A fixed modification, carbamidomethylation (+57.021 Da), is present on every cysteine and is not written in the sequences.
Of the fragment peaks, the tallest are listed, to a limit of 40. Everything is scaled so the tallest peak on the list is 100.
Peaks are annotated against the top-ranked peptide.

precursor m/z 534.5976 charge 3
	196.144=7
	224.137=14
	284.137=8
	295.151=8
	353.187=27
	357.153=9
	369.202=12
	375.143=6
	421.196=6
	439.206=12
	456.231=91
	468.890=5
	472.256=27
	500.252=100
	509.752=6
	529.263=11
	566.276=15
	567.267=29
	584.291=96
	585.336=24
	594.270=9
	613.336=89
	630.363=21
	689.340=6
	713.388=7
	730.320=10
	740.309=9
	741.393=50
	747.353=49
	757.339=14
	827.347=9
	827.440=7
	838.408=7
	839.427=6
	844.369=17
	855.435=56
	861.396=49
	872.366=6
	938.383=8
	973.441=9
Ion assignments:
y3: 369.202
y4: 456.231
y5: 584.291
y6: 747.353
y7: 861.396
b3: 353.187
b4: 500.252
b5: 613.336
b6: 741.393
b7: 855.435
y2-NH3: 295.151
y4-NH3: 439.206
y5-H2O: 566.276
y5-NH3: 567.267
y5-NH3 2+: 284.137
y6-NH3: 730.320
y7-NH3: 844.369
b2-H2O: 224.137
b7-NH3: 838.408
a4: 472.256
a5: 585.336
a7: 827.440
Sequence: QLE[Dehydrated]FLQNYQSGHR (likely, 80%); else none of these (unlikely, 20%)

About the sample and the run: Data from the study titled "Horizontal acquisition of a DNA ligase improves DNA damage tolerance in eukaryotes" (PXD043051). Organism of origin: Adineta vaga. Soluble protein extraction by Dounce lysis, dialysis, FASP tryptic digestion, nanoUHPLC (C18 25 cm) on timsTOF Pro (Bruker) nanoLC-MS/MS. The sample: material: whole animal soluble protein extract. Enzyme used for proteolysis: trypsin. What were the spectra measured on? timsTOF Pro.